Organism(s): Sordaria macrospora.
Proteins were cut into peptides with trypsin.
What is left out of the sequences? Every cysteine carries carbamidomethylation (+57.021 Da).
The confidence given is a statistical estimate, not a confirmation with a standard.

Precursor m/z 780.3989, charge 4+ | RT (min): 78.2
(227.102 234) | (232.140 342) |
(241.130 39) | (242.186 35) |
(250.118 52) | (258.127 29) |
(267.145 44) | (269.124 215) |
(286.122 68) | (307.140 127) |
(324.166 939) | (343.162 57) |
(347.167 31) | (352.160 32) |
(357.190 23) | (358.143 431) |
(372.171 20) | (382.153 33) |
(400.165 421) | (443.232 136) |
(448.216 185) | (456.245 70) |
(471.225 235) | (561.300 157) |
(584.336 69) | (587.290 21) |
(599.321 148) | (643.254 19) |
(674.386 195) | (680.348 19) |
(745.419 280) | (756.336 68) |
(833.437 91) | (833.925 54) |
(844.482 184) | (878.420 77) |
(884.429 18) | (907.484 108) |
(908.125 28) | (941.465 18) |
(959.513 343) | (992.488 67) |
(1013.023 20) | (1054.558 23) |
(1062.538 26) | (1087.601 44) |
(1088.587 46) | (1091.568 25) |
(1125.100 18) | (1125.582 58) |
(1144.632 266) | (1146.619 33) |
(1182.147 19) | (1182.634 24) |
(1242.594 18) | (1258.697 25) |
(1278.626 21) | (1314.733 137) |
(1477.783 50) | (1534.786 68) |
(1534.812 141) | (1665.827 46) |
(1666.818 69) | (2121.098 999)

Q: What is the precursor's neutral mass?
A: 3117.566 Da [(m/z − 1.00728) × 4].

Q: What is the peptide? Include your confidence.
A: GGPGMPEMLKPSSAIMGYGLGKDVALITDGR, near certain, 99%

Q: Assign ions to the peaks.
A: 2121.098 = y(21) | 358.143 = int(MPE) | 400.165 = b(5) | 959.513 = y(9) | 232.140 = y(2) | 745.419 = y(7) | 1144.632 = y(11) | 471.225 = int(PEML) | 227.102 = int(PE) | 269.124 = b(4) | 674.386 = y(6) | 448.216 = y(4) | 844.482 = y(8) | 561.300 = y(5) | 599.321 = int(PEMLK) | 1534.812 = y(15) | 1314.733 = y(13) | 833.437 = y(16) 2+ | 456.245 = int(PSSAI) | 286.122 = int(PGM) | 343.162 = int(PSSA) | 1477.783 = y(14) | 1087.601 = y(10) | 241.130 = a(4) | 242.186 = int(LK) | 382.153 = b(5)-H2O | 347.167 = y(3) | 372.171 = a(5) | 643.254 = int(PGMPEM) | 1125.100 = y(22) 2+